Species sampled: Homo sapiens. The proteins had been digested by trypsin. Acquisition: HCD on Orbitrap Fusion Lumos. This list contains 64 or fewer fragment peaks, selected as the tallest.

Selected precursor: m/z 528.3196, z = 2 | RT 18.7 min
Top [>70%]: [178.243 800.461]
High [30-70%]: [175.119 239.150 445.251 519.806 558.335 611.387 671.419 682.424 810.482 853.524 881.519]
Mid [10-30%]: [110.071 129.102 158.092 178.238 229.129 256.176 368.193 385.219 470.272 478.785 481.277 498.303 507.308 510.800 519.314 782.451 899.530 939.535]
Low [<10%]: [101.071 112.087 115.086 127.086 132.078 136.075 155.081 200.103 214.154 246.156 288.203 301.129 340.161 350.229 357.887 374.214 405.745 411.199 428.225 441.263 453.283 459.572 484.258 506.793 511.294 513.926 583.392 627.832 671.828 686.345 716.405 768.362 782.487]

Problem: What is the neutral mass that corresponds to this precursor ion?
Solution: 1054.625 Da. Working: subtract the proton mass 1.00728 from the m/z, then multiply by 2.

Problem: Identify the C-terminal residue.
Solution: Arginine, i.e. R.

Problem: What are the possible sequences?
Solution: VRELIAQAR (prob. 99%)

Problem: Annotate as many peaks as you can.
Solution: immonium Q (101.071); immonium R-NH3 (112.087); y1-NH3+ (158.092); y1+ (175.119); AQ internal (200.103); y2-NH3+ (229.129); b2-NH3+ (239.150); y2+ (246.156); b2+ (256.176); b3-NH3+ (368.193); y3+ (374.214); b3+ (385.219); b7++ (405.745); y4-NH3+ (428.225); b8++ (441.263); y4+ (445.251); y8-NH3++ (470.272); y8++ (478.785); b4-NH3+ (481.277); b4+ (498.303); prec-H2O++ (519.314); prec-NH3++ (519.806); y5+ (558.335); a5+ (583.392); b5+ (611.387); y6+ (671.419); b6+ (682.424); y7-H2O+ (782.451); a7+ (782.487); y7+ (800.461); b7+ (810.482); a8+ (853.524); b8+ (881.519); y8-NH3+ (939.535)

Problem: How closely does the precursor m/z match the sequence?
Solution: Compared with the calculated m/z (528.3196), the error amounts to -0.1 ppm.

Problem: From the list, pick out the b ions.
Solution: b2, b3, b4, b5, b6, b7 and b8.

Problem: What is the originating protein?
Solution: Laminin subunit alpha-5 (LAMA5, O15230), residues 2719 to 2727.

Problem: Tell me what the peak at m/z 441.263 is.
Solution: That's b8++ at m/z 441.263, in other words the first 8 residues (VRELIAQA), charge 2+.